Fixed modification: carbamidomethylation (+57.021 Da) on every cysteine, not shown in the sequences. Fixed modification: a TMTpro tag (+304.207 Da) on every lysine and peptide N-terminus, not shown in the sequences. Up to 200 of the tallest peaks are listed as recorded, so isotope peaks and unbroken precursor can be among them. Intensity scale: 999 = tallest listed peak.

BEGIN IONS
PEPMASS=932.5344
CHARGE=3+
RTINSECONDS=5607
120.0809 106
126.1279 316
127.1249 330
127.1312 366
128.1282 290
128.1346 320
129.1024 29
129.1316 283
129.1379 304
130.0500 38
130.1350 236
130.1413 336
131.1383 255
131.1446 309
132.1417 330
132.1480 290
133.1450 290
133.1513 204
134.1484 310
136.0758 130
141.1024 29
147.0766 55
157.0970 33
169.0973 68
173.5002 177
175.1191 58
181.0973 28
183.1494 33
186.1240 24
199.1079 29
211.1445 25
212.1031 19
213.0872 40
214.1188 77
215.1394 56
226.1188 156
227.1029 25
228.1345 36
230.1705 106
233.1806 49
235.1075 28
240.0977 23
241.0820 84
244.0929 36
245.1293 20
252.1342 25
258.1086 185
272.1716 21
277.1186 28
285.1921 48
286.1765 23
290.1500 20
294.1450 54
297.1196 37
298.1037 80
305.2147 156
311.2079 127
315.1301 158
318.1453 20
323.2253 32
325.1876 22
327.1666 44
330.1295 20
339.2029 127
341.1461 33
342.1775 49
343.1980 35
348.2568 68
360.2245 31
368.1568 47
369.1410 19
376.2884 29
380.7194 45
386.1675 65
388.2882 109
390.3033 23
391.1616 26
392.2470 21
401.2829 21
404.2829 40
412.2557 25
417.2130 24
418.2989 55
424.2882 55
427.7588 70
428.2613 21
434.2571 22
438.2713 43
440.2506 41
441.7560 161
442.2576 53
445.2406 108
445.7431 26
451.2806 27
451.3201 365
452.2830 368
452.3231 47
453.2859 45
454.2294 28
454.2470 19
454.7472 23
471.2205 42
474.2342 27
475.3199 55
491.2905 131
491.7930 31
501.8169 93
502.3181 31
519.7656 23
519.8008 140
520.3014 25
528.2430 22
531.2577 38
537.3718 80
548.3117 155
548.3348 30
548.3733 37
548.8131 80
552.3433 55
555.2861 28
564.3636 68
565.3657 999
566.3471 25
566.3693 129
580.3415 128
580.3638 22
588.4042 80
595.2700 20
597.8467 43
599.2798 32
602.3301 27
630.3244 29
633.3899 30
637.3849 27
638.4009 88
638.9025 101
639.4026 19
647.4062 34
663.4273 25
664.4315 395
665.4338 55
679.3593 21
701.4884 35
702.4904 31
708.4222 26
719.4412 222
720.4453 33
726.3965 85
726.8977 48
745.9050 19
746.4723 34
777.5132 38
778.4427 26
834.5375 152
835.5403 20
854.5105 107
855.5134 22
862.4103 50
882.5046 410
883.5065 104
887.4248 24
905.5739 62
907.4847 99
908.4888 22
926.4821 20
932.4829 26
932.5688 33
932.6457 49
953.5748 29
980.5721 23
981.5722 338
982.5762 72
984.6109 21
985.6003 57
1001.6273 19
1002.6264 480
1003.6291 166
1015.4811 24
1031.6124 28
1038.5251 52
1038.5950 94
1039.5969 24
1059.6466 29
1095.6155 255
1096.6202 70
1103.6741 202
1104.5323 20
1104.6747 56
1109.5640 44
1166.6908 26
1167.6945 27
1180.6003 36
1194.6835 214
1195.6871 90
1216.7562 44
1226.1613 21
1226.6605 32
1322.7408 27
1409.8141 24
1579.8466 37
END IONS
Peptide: FLPGYVGGVQEGAITPAGIVNK [confident, 99%]
Mods: only the fixed ones | Chemical formula: C117[13C]14H209N27[15N]4O35 | Theoretical neutral mass: 2794.5878 Da | Precursor error: -2.3 ppm | Intensity explained: 72% | Bonds covered: 17 of 21 | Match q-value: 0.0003 | Organism: Rattus norvegicus | Order not fixed by the main ion series: P3-G4, E11-A13, V20-N21
Fragment matches:
120.08 immonium F
126.13 tag reporter
127.12 tag reporter
127.13 tag reporter
128.13 tag reporter
128.13 tag reporter
129.10 internal VG-28
129.13 tag reporter
129.14 tag reporter
130.14 tag reporter
130.14 tag reporter
131.14 tag reporter
131.14 tag reporter
132.14 tag reporter
132.15 tag reporter
133.15 tag reporter
133.15 tag reporter
134.15 tag reporter
136.08 immonium Y
141.10 internal PA-28
157.10 internal VG
169.10 internal PA
181.10 internal TP-18
183.15 internal LP-28
186.12 internal VN-28
199.11 internal TP
211.14 internal LP
214.12 internal VN
215.14 internal IT
226.12 internal PAG
228.13 internal VQ
240.10 internal QE-18
258.11 internal QE
286.18 internal AIT
297.12 internal QEG-18
305.21 tag ion
315.13 internal QEG
318.15 internal PGY
327.17 internal TPAG
339.20 internal PAGI
342.18 internal GGVQ
343.20 internal GAIT
386.17 internal QEGA
417.21 internal PGYV
424.29 a1
438.27 internal PAGIV
451.32 y1
452.28 b1
452.32 y1 M+1
453.29 b1 M+1
474.23 internal PGYVG
501.82 y7^2
502.32 y7^2 M+1
531.26 internal PGYVGG
537.37 a2
548.33 y2-17
552.34 y8^2
565.37 b2
566.37 b2 M+1
647.41 y3-17
664.43 y3
665.43 y3 M+1
719.44 b4
720.45 b4 M+1
777.51 y4
834.54 y5
835.54 y5 M+1
854.51 a5
855.51 a5 M+1
882.50 b5
883.51 b5 M+1
905.57 y6
953.57 a6
981.57 b6
982.58 b6 M+1
985.60 y7-17
1002.63 y7
1003.63 y7 M+1
1038.60 b7
1039.60 b7 M+1
1095.62 b8
1096.62 b8 M+1
1103.67 y8
1104.67 y8 M+1
1166.69 a9
1167.69 a9 M+1
1194.68 b9
1195.69 b9 M+1
1216.76 y9
1322.74 b10
1579.85 b13

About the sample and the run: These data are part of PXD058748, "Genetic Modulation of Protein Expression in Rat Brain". Source organism: Rattus norvegicus. The peptides result from digestion with trypsin. Instrument = Orbitrap Fusion; fragmentation = HCD.